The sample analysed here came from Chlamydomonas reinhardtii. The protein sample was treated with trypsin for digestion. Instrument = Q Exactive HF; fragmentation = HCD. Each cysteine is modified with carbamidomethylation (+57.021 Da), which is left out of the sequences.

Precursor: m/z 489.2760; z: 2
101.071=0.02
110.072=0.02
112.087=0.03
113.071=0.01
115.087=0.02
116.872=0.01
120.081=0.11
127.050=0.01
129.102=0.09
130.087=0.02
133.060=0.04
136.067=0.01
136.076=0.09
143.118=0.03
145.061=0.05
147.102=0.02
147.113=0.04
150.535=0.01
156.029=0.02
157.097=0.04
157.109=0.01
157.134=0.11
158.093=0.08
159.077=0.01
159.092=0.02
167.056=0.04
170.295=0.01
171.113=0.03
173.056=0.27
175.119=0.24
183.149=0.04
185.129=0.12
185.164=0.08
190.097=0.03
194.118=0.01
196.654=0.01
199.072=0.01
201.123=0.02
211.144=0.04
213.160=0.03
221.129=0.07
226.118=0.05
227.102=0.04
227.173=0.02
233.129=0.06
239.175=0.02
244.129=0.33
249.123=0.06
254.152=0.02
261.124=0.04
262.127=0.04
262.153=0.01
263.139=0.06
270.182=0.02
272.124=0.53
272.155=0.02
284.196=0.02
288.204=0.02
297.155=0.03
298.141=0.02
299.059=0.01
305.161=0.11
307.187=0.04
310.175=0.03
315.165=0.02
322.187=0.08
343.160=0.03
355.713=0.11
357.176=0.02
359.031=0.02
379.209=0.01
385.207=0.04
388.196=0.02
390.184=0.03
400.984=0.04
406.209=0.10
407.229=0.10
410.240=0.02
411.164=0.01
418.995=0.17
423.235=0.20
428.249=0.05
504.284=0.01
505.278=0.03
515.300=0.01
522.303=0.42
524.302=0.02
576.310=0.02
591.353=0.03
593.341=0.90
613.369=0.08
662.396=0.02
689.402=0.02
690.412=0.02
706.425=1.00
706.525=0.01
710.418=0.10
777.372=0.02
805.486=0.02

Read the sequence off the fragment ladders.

The precursor m/z of 489.2760 at charge 2+ translates to a neutral mass of 976.537 Da.

y series, reading in from the C-terminus, initial value water plus a proton (19.018):
y1 175.119: +156.101 = R
y2 322.187: +147.068 = F
y3 423.235: +101.048 = T
y4 522.303: +99.068 = V
y5 593.341: +71.038 = A
y6 706.425: +113.084 = L/I
y7 805.486: +99.061 = V
From the last y ion up to MH+: 172.06 = a gap consistent with D + G

b series, read from the N-terminus, beginning at a proton (1.007):
b2 173.056: +172.049 = a gap consistent with D + G
b3 272.124: +99.068 = V
b4 385.207: +113.083 = L/I

That gives [172.049]VLAVTFR; these steps do not settle the rest. L = Leu or Ile.

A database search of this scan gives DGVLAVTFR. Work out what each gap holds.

172.049: DG, 172.048 by calculation
Total: 976.534 Da calculated, 976.537 Da from the precursor.

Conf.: 99%
Labelled peaks: 706.425 y(6)+; 593.341 y(5)+; 272.124 b(3)+; 522.303 y(4)+; 244.129 a(3)+; 173.056 b(2)+; 175.119 y(1)+; 423.235 y(3)+; 185.129 int. LA; 305.161 y(2)-NH3+; 157.134 int. LA-CO; 120.081 F immonium; 406.209 y(3)-NH3+; 129.102 int. GV-CO; 158.093 y(1)-NH3+; 322.187 y(2)+; 185.164 int. VL-CO; 221.129 int. TF-CO; 249.123 int. TF; 145.061 a(2)+; 157.097 int. GV; 385.207 b(4)+; 143.118 int. AV-CO; 213.160 int. VL; 171.113 int. AV; 505.278 y(4)-NH3+; 112.087 R-NH3 immonium; 201.123 int. VT; 270.182 int. GVL; 805.486 y(7)+; 284.196 int. VLA; 689.402 y(6)-NH3+; 576.310 y(5)-NH3+; 157.109 y(1)-H2O+